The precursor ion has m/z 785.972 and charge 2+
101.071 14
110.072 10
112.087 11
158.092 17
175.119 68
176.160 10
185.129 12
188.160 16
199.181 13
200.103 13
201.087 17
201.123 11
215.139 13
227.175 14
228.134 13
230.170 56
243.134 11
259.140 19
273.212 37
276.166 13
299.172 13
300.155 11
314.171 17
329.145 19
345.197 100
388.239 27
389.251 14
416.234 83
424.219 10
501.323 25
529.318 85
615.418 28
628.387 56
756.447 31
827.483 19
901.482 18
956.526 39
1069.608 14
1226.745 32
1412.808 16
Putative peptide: [TMT6plex]-DAIVQAELLITR
Probability: 99%
Close rivals: n/a
Modified residues: a TMT 6/10/11-plex tag on the N-terminus | Elemental formula: C67[13C]4H124N17[15N]O21 | Calculated monoisotopic mass: 1569.9293 Da | Cleavages seen: 11 of 11 | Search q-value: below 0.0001 | Measured neutral mass: 1569.929 Da
Fragment matches: {"101.07": "imm. Q", "112.09": "imm. R-NH3", "158.09": "y1-NH3", "175.12": "y1", "185.13": "int AI", "199.18": "int LL-CO", "200.10": "int QA", "201.09": "int AE", "215.14": "int IT", "227.18": "int LL", "228.13": "int VQ", "230.17": "whole tag", "243.13": "int EL", "259.14": "y2-NH3", "276.17": "y2", "299.17": "int VQA", "314.17": "int AEL", "329.15": "int QAE", "345.20": "b1", "388.24": "a2", "389.25": "y3", "416.23": "b2", "501.32": "a3", "529.32": "b3", "615.42": "y5", "628.39": "b4", "756.45": "b5", "827.48": "b6", "956.53": "b7", "1069.61": "b8", "1226.75": "y11"}

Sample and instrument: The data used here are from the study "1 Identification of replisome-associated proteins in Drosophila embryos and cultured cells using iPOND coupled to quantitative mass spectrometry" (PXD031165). Material from Drosophila melanogaster was analysed. Sample conditions: material: whole embryos; time: 3-5 h after egg laying (post-MZT); extract: iPOND streptavidin pull-down of EdU-labelled nascent chromatin; multiplexed conditions: EdU pulse and thymidine chase replicates. Digestion enzyme: trypsin. Fragmentation was carried out by HCD.